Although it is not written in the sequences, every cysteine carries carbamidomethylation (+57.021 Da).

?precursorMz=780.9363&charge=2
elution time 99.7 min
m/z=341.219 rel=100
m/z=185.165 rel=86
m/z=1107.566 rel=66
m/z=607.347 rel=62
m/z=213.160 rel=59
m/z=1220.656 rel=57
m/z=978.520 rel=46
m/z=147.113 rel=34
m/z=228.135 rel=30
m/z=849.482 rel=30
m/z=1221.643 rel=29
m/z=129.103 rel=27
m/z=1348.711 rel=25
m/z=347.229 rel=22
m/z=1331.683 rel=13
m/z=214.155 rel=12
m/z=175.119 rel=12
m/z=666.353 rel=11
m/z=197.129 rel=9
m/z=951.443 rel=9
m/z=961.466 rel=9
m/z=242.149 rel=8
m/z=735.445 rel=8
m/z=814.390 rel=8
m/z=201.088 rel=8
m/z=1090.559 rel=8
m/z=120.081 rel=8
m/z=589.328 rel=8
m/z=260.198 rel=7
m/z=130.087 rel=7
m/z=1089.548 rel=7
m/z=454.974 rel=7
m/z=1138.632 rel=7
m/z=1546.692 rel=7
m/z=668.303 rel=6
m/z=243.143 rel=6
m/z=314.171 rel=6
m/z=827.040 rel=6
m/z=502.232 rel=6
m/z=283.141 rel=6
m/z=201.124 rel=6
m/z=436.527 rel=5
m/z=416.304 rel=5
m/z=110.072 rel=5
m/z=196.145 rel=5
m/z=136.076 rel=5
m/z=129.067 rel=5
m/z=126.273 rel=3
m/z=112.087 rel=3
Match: IVQIEENKPYSLK
Assignment confidence: 0.99
PTMs: none
Chemical formula: C71H117N17O22
Share of listed intensity explained: 81%
Cleavages seen: 10 of 12
From protein: Zinc finger protein 292 (ZNF292, O60281)
Position in protein: 2348-2360
Organism: Homo sapiens
Order not shown by the fragments: I1-V2, P9-Y10
Assignments: y1-H2O (129.103); y1-NH3 (130.087); immonium Y (136.076); y1 (147.113); a2 (185.165); int(SL) (201.124); b2 (213.160); int(QI-CO) (214.155); int(VQ) (228.135); int(QI) (242.149); int(NK) (243.143); y2 (260.198); b3 (341.219); y3 (347.229); y5-H2O (589.328); y5 (607.347); y11-NH3^2 (666.353); y6 (735.445); y7 (849.482); y8 (978.520); y9-H2O (1089.548); y9-H2O M+1 (1090.559); y9 (1107.566); y10 (1220.656); y11-NH3 (1331.683); y11 (1348.711)

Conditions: Sampled organism(s): Homo sapiens. The sample: strain: HEK293T; material: cells; method: Q Exactive, data-dependent MS/MS. Enzyme used for proteolysis: trypsin. The technique used to fragment the peptides was HCD.